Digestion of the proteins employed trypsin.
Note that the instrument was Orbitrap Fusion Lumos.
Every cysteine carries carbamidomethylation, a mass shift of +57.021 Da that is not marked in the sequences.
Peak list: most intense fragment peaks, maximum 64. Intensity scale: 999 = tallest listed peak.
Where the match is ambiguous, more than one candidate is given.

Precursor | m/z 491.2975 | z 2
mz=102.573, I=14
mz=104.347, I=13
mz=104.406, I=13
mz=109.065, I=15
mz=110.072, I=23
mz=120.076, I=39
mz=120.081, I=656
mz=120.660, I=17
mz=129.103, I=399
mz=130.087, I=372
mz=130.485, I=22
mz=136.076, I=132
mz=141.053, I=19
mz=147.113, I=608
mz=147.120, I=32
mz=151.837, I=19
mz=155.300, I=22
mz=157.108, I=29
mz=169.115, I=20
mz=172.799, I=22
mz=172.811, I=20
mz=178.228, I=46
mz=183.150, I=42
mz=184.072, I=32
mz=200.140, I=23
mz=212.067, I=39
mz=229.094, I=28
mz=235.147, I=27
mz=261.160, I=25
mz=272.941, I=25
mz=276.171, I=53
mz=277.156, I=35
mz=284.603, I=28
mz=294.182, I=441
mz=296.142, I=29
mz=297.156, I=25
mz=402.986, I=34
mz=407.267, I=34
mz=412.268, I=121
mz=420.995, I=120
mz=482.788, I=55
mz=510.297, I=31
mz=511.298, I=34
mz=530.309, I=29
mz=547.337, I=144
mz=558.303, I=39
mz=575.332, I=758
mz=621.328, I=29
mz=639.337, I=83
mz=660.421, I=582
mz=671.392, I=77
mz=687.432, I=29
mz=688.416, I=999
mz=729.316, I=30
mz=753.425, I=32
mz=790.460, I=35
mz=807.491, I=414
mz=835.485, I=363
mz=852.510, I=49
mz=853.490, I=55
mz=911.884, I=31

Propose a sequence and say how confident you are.
RIAAYLFK [fairly high, 95%]

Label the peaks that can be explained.
120.08 = imm(F); 129.10 = y1-H2O; 130.09 = y1-NH3; 136.08 = imm(Y); 147.11 = y1; 261.16 = internal LF; 276.17 = y2-H2O; 277.16 = y2-NH3; 294.18 = y2; 407.27 = y3; 412.27 = b4; 482.79 = prec-NH3++; 547.34 = a5; 558.30 = b5-NH3; 575.33 = b5; 660.42 = a6; 671.39 = b6-NH3; 688.42 = b6; 807.49 = a7; 835.49 = b7